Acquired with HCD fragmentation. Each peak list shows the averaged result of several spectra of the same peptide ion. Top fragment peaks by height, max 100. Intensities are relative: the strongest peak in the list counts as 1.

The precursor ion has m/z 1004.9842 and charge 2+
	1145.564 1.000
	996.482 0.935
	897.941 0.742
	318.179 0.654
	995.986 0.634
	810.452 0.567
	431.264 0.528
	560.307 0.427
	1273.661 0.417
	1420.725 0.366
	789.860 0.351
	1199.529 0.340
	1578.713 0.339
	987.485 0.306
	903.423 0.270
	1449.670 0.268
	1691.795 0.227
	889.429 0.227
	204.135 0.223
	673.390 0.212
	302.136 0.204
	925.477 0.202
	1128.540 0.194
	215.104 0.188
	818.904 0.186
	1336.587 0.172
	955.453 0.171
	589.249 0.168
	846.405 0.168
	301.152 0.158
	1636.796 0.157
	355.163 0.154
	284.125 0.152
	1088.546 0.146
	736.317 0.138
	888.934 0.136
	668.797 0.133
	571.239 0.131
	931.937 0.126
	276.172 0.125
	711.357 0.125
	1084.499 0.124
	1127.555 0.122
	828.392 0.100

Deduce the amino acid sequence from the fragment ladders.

The precursor is at m/z 1004.9842, its charge is 2+, and its neutral mass is 2007.954 Da.

Here is the y series, read from the C-terminus and starting from water plus a proton (19.018):
y2 204.135: +185.117 = a gap, perhaps G + K
y3 318.179: +114.044 = N
y4 431.264: +113.085 = L/I
y5 560.307: +129.043 = E
y6 673.390: +113.083 = L/I
y7 810.452: +137.062 = H
y8 925.477: +115.025 = D
y9 1088.546: +163.069 = Y
y10 1145.564: +57.018 = G
y11 1273.661: +128.097 = K
y12 1420.725: +147.064 = F
y14 1636.796: +216.071 = a gap, perhaps D + T, or E + S
Gap from the last y ion to MH+: 372.17 = a gap consistent with W + W

b series (read from the N-terminus; start 1.007, a proton):
b2 215.104: +214.097 = a gap, perhaps D + V
b3 302.136: +87.032 = S
b? 589.249: +287.113 = a gap, perhaps T + W
b? 736.317: +147.068 = F
b? 1084.499: +348.182 = a gap, left open
b? 1199.529: +115.030 = D
b? 1336.587: +137.058 = H
b? 1449.670: +113.083 = L/I
b? 1578.713: +129.043 = E
b? 1691.795: +113.082 = L/I
From the last b ion to the whole peptide (MH+ - H2O): 299.16 = a gap, perhaps L/I + W

From b 302.136, y 1636.796 and the neutral mass: 71.04 = A

Together the steps give (214.097 Da)SA(216.071 Da)FKGYDHLELN(185.117 Da), with each open stretch written as its mass. Read L as L or I.

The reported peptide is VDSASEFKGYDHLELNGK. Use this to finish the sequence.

VD accounts for the 214.097 gap (calc. 214.095).
SE accounts for the 216.071 gap (calc. 216.075).
GK accounts for the 185.117 gap (calc. 185.116).
Its calculated mass is 2007.954 Da, and the precursor gives 2007.954.

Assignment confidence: firm, 99%
Interpreted peaks: 1145.564: y(10) | 996.482: parent-NH3²⁺ | 897.941: y(16)²⁺ | 318.179: y(3) | 995.986: parent-H2O²⁺ | 810.452: y(7) | 431.264: y(4) | 560.307: y(5) | 1273.661: y(11) | 1420.725: y(12) | 789.860: b(14)²⁺ | 1199.529: b(11) | 1578.713: b(14) | 903.423: b(16)²⁺ | 1449.670: b(13) | 1691.795: b(15) | 889.429: y(16)-NH3²⁺ | 204.135: y(2) | 673.390: y(6) | 302.136: b(3) | 925.477: y(8) | 1128.540: y(10)-NH3 | 215.104: b(2) | 818.904: y(14)²⁺ | 1336.587: b(12) | 955.453: y(17)²⁺ | 589.249: b(6) | 846.405: b(15)²⁺ | 301.152: y(3)-NH3 | 1636.796: y(14) | 355.163: b(4)-H2O | 284.125: b(3)-H2O | 1088.546: y(9) | 736.317: b(7) | 888.934: y(16)-H2O²⁺ | 668.797: b(12)²⁺ | 571.239: b(6)-H2O | 931.937: b(17)²⁺ | 276.172: int(FK) | 1084.499: b(10) | 1127.555: y(10)-H2O